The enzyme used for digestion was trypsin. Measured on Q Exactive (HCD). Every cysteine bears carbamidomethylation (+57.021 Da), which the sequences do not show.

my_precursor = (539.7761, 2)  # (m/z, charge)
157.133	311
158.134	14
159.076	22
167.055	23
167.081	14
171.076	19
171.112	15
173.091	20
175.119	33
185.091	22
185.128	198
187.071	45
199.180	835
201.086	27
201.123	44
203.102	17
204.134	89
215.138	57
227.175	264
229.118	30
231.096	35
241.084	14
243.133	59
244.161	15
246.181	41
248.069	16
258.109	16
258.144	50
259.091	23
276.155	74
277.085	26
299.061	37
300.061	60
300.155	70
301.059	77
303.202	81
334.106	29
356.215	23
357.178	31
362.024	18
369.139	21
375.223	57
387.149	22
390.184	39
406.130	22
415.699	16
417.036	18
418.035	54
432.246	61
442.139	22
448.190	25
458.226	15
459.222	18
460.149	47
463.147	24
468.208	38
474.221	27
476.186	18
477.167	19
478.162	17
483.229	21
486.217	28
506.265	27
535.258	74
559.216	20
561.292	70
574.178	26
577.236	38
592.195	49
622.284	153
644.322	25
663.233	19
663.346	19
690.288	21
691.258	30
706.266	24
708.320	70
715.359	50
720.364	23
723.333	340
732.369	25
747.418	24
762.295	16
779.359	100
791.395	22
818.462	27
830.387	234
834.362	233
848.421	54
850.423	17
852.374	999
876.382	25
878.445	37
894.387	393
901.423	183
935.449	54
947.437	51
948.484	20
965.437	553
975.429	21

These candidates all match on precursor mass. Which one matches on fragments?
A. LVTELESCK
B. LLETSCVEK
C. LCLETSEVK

Option: B; peptide: LLETSCVEK. Tally of matched b and y ions: 1 for A, 9 for B and 3 for C.

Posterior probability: 0.99
Fragment assignments: 276.155 (y2), 375.223 (y3), 535.258 (y4), 622.284 (y5), 723.333 (y6), 852.374 (y7), 483.229 (y8++), 227.175 (b2), 356.215 (b3), 258.144 (y2-H2O), 834.362 (y7-H2O), 947.437 (y8-H2O), 199.180 (a2), 201.123 (internal-VE-CO), 203.102 (internal-ET-CO), 215.138 (internal-LE-CO), 229.118 (internal-VE), 231.096 (internal-ET), 243.133 (internal-LE), 248.069 (internal-SC), 478.162 (internal-ETSC)